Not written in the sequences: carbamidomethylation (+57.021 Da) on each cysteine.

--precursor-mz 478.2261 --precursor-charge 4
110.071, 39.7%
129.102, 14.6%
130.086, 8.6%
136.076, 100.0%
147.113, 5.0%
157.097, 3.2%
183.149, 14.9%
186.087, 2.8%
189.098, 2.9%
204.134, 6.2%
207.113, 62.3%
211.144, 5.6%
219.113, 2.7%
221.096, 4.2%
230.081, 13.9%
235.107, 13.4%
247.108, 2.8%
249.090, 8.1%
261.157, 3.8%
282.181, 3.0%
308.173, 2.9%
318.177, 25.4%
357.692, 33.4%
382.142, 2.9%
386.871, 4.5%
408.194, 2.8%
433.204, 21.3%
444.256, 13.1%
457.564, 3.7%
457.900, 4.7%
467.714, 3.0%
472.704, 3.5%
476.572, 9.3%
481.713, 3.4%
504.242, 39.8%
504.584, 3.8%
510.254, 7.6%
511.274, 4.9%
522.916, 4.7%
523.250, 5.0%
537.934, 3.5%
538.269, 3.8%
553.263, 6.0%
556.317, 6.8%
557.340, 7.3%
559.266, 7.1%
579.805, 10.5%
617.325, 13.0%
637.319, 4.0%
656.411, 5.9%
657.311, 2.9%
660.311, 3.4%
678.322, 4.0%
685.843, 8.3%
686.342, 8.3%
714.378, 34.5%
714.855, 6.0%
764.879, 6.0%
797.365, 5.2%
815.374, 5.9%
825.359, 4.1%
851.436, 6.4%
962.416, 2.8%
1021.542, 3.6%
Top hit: AYM[Oxidation]TGPDHGIHPLAN[Deamidated]GGGK
Chance of being right: 99%
Next best: -
PTMs: oxidation on M3 and deamidation on N15 | Molecular formula: C82H124N24O27S | Calculated monoisotopic mass: 1908.8788 Da | Precursor mass error: -1.9 ppm | Share of listed intensity explained: 81% | Measured neutral mass: 1908.875 Da
Fragment ions:
110.071, 39.7% [Imm-H]
129.102, 14.6% [y1-H2O+]
130.086, 8.6% [y1-NH3+]
136.076, 100.0% [Imm-Y]
147.113, 5.0% [y1+]
157.097, 3.2% [unassigned]
183.149, 14.9% [PL-CO internal]
186.087, 2.8% [unassigned]
189.098, 2.9% [unassigned]
204.134, 6.2% [y2+]
207.113, 62.3% [a2+]
211.144, 5.6% [PL internal]
219.113, 2.7% [unassigned]
221.096, 4.2% [M[Oxidation]T-CO internal]
230.081, 13.9% [unassigned]
235.107, 13.4% [b2+]
247.108, 2.8% [unassigned]
249.090, 8.1% [M[Oxidation]T internal]
261.157, 3.8% [y3+]
282.181, 3.0% [PLA internal]
308.173, 2.9% [HGI internal]
318.177, 25.4% [y4+]
357.692, 33.4% [y8++]
382.142, 2.9% [b3+]
386.871, 4.5% [y12+++]
408.194, 2.8% [unassigned]
433.204, 21.3% [y5+]
444.256, 13.1% [unassigned]
457.564, 3.7% [y14+++]
457.900, 4.7% [y14+++ iso1]
467.714, 3.0% [unassigned]
472.704, 3.5% [unassigned]
476.572, 9.3% [y15+++]
481.713, 3.4% [unassigned]
504.242, 39.8% [y6+]
504.584, 3.8% [unassigned]
510.254, 7.6% [y16+++]
511.274, 4.9% [y11++]
522.916, 4.7% [unassigned]
523.250, 5.0% [unassigned]
537.934, 3.5% [unassigned]
538.269, 3.8% [unassigned]
553.263, 6.0% [unassigned]
556.317, 6.8% [unassigned]
557.340, 7.3% [unassigned]
559.266, 7.1% [y17+++]
579.805, 10.5% [y12++]
617.325, 13.0% [y7+]
637.319, 4.0% [y13++]
656.411, 5.9% [unassigned]
657.311, 2.9% [PDHGIH internal]
660.311, 3.4% [unassigned]
678.322, 4.0% [unassigned]
685.843, 8.3% [y14++]
686.342, 8.3% [y14++ iso1]
714.378, 34.5% [y8+]
714.855, 6.0% [unassigned]
764.879, 6.0% [y16++]
797.365, 5.2% [unassigned]
815.374, 5.9% [unassigned]
825.359, 4.1% [unassigned]
851.436, 6.4% [y9+]
962.416, 2.8% [unassigned]
1021.542, 3.6% [y11+]

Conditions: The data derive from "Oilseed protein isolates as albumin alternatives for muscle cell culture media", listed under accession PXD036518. Conditions of this sample: organism: Brassica napus; material: rapeseed protein isolate; extract: alkaline extraction, acid precipitation, soluble at pH 7.2, ultrafiltration 3 kDa. Protease: trypsin. Note that the data were acquired on Orbitrap Exploris 480 with HCD fragmentation.